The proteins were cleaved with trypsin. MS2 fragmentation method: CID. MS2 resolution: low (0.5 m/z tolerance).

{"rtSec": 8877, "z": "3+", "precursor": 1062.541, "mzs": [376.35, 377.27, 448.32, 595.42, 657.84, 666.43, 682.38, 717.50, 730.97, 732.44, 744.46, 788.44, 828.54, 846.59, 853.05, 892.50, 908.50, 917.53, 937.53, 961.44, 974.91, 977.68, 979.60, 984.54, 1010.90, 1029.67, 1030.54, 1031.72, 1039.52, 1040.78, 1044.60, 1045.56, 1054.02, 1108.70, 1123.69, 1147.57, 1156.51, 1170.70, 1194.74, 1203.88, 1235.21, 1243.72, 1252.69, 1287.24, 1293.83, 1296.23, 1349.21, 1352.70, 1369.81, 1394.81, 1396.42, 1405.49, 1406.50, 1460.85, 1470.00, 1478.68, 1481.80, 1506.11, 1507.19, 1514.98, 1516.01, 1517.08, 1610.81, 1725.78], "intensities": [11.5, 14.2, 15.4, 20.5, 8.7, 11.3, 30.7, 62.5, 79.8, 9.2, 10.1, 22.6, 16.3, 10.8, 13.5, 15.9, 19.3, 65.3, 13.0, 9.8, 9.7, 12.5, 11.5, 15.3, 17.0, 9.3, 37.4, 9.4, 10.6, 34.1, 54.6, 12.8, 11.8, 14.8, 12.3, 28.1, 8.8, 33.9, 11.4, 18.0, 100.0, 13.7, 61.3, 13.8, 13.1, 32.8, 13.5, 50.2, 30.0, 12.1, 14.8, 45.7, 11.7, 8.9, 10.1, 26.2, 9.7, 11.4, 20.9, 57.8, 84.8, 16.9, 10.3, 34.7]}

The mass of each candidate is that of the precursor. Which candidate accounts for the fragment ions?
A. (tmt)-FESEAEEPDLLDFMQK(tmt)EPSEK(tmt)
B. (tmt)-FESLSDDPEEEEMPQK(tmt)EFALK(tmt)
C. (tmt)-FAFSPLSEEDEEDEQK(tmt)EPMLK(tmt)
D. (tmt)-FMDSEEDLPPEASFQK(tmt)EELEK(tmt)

Result: C, (tmt)-FAFSPLSEEDEEDEQK(tmt)EPMLK(tmt).

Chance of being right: 99%
What each peak is:
376.35,y1
377.27,b1
448.32,b2
595.42,b3
666.43,y7++
682.38,b4
717.50,y4
730.97,y8++
732.44,b11-H2O++
788.44,y9++
828.54,y5-H2O
846.59,y5
853.05,y10++
892.50,b6
917.53,y11++
974.91,y12++
979.60,b7
1030.54,y13-H2O++
1039.52,y13++
1108.70,b8
1147.57,y15++
1170.70,b16++
1203.88,y6
1235.21,b17++
1243.72,y17-H2O++
1252.69,y17++
1287.24,y18-H2O++
1296.23,y18++
1349.21,b19++
1352.70,b10
1369.81,y19++
1405.49,y20++
1460.85,y8
1481.80,b11
1610.81,b12
1725.78,b13